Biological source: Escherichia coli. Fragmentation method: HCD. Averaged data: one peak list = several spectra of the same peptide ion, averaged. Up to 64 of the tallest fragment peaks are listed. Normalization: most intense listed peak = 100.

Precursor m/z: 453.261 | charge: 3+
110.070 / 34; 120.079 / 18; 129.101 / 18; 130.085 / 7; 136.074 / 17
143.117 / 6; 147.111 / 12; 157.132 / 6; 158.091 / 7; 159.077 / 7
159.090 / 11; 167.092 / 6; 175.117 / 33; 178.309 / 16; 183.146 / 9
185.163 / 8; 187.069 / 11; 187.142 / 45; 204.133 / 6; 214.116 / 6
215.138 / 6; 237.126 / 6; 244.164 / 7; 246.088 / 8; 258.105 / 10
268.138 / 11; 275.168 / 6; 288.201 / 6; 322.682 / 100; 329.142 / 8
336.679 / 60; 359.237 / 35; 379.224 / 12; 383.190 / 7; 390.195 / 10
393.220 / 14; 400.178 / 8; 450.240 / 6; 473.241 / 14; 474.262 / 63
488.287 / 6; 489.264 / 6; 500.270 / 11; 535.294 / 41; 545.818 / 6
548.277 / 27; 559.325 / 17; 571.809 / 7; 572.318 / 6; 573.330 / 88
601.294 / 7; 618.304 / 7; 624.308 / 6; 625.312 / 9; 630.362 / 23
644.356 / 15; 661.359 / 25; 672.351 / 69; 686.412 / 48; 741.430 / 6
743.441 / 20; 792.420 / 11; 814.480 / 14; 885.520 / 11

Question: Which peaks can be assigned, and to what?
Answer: 175.117 -> y1, 288.201 -> y2, 359.237 -> y3, 474.262 -> y4, 573.330 -> y5, 686.412 -> y6, 545.818 -> y10++, 268.138 -> b2, 535.294 -> b5, 672.351 -> b6, 336.679 -> b6++, 393.220 -> b7++, 500.270 -> b9++, 158.091 -> y1-NH3, 488.287 -> y9-H2O++, 644.356 -> a6, 159.077 -> int DA-CO, 187.069 -> int DA, 110.070 -> imm. H

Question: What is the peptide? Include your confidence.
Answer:
* E[Glu->pyro-Glu]RPIGHLVDALR 99%

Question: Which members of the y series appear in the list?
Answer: y1, y2, y3, y4, y5, y6 and y10.